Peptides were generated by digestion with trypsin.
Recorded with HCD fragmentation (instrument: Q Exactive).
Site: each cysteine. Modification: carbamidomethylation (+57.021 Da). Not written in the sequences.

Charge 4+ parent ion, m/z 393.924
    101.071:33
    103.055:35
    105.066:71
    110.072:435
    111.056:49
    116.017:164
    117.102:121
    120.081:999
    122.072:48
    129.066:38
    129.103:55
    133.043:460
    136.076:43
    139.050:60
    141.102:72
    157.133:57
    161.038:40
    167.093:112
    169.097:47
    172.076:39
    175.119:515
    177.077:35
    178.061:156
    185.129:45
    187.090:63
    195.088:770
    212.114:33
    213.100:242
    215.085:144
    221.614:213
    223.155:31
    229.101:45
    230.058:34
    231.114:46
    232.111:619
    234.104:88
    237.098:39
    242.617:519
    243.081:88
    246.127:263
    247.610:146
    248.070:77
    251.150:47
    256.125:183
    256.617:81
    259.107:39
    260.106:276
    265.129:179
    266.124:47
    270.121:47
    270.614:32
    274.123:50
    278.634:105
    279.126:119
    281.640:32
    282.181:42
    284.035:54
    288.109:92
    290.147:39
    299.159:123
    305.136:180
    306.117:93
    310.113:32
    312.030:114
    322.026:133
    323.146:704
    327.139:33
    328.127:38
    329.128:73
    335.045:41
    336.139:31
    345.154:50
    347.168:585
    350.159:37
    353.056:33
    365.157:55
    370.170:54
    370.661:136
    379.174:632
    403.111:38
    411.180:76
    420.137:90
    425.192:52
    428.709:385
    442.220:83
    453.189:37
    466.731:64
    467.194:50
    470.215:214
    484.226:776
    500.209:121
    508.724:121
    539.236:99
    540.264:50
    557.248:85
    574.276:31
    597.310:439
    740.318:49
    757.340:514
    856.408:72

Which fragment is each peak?
* 175.119 = y1 +R
* 290.147 = y2 +D
* 347.168 = y3 +G
* 484.226 = y4 +H
* 242.617 = y4²⁺
* 597.310 = y5 +L
* 299.159 = y5²⁺
* 757.340 = y6 +C
* 379.174 = y6²⁺
* 856.408 = y7 +V
* 428.709 = y7²⁺
* 508.724 = y8²⁺ +C
* 195.088 = b2 +GH
* 323.146 = b3 +Q
* 470.215 = b4 +F
* 557.248 = b5 +S
* 279.126 = b5²⁺
* 234.104 = y4-NH3²⁺
* 740.318 = y6-NH3
* 370.170 = y6-H2O²⁺
* 370.661 = y6-NH3²⁺
* 500.209 = y8-NH3²⁺
* 177.077 = b2-H2O
* 305.136 = b3-H2O
* 306.117 = b3-NH3
* 453.189 = b4-NH3
* 539.236 = b5-H2O
* 270.121 = b5-H2O²⁺
* 270.614 = b5-NH3²⁺
* 167.093 = a2
* 442.220 = a4
* 223.155 = internal LH-CO
* 230.058 = internal SC-H2O
* 232.111 = internal CV-CO
* 246.127 = internal CL-CO
* 248.070 = internal SC
* 251.150 = internal LH
* 260.106 = internal CV
* 266.124 = internal HQ
* 274.123 = internal CL
* 310.113 = internal HGD
* 411.180 = internal CLH
* 420.137 = internal CVC
* 101.071 = immonium Q
* 110.072 = immonium H
* 120.081 = immonium F
* 133.043 = immonium C(cam)

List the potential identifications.
GHQFSCVCLHGDR
Confidence: almost certain, 99%